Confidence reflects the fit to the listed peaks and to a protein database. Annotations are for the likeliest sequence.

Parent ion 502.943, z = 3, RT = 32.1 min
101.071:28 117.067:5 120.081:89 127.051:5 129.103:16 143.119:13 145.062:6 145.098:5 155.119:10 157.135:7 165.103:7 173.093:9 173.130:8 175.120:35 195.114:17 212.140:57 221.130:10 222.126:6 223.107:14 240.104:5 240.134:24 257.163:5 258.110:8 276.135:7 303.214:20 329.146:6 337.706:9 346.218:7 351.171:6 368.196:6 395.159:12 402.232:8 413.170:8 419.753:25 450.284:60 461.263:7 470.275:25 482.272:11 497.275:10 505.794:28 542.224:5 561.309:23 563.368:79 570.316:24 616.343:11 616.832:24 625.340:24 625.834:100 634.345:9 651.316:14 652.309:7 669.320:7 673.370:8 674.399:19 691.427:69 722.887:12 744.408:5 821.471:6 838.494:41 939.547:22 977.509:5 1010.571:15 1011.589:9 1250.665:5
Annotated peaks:
y1	175.120
y2	303.214
y3	450.284
y4	563.368
y5	691.427
y5²⁺	346.218
y6	838.494
y6²⁺	419.753
y7	939.547
y7²⁺	470.275
y8	1010.571
y8²⁺	505.794
y9²⁺	570.316
y10²⁺	634.345
b2	127.051
b3	240.134
b4	368.196
b7	669.320
y5-NH3	674.399
y5-NH3²⁺	337.706
y6-NH3	821.471
y8-NH3²⁺	497.275
y9-H2O²⁺	561.309
y10-NH3	1250.665
y10-H2O²⁺	625.340
y10-NH3²⁺	625.834
b3-H2O	222.126
b4-NH3	351.171
b7-H2O	651.316
a3	212.140
AT-CO internal	145.098
AT internal	173.093
QE internal	258.110
FQ internal	276.135
QEA internal	329.146
Imm-Q	101.071
Imm-F	120.081
Matches:
#1 GS(-18.01)LQEATFQLFKR - likely
#2 GSLQE(-18.01)ATFQLFKR - unlikely

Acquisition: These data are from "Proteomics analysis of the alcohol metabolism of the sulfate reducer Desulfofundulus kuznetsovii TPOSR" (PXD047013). Sample: Desulfofundulus sp. TPOSR. The study asks which enzymes a newly isolated thermophilic sulfate reducer uses to oxidise methanol, since its methyl transferase operon is incomplete. Cells were grown with sulfate and methanol, ethanol or lactate as electron donor, in medium with or without cobalt and vitamin B12, and whole-cell proteomes were compared by label-free quantification. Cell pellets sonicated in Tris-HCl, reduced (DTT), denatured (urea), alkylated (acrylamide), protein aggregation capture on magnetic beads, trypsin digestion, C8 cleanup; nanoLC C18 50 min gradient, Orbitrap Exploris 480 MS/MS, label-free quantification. Recorded for this sample: strain: TPOSR (DSM 110707); genome: GCF_011393055.1; material: cells; treatment: lactate (20 mM) as electron donor; time: mid-exponential phase. The proteins had been digested by trypsin. Precursors were fragmented using HCD; instrument: Orbitrap Exploris 480.